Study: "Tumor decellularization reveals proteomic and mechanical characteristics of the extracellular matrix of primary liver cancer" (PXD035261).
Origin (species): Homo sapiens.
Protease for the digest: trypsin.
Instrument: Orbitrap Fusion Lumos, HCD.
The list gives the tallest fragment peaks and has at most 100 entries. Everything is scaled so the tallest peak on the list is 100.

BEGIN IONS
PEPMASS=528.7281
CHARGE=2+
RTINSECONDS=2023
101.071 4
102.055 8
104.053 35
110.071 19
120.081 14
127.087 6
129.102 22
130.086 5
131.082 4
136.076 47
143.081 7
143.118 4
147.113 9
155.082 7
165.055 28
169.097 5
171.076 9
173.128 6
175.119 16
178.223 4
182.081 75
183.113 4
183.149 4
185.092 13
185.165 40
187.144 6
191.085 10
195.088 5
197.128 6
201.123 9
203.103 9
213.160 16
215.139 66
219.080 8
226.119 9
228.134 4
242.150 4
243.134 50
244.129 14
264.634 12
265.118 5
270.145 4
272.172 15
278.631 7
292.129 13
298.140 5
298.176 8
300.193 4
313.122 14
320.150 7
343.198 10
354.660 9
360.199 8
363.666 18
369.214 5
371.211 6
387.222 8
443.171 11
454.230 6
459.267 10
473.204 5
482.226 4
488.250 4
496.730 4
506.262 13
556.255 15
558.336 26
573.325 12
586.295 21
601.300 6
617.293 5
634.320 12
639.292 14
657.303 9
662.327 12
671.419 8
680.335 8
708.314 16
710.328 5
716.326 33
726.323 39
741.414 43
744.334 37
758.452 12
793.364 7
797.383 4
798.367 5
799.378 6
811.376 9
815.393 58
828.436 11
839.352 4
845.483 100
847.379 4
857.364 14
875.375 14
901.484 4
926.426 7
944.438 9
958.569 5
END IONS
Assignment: HGM(ox)TLTSMY (prob. 99%)
Molecular formula: C44H69N11O15S2 | Theoretical neutral mass: 1055.4416 Da | Precursor mass error: +0.0 ppm | Bond coverage: 6 of 8
Interpreted peaks: [(182.081, "y1+ +Y"), (313.122, "y2+ +M"), (195.088, "b2+ +HG"), (443.171, "b4+ +M(ox)T"), (556.255, "b5+ +L"), (278.631, "b5++"), (657.303, "b6+ +T"), (744.334, "b7+ +S"), (875.375, "b8+ +M"), (798.367, "y7-CH4SO+"), (639.292, "b6-H2O+"), (320.150, "b6-H2O++"), (680.335, "b7-CH4SO+"), (726.323, "b7-H2O+"), (363.666, "b7-H2O++"), (811.376, "b8-CH4SO+"), (857.364, "b8-H2O+"), (847.379, "a8+"), (496.730, "prec-CH4SO++"), (104.053, "immonium M"), (110.071, "immonium H"), (136.076, "immonium Y")]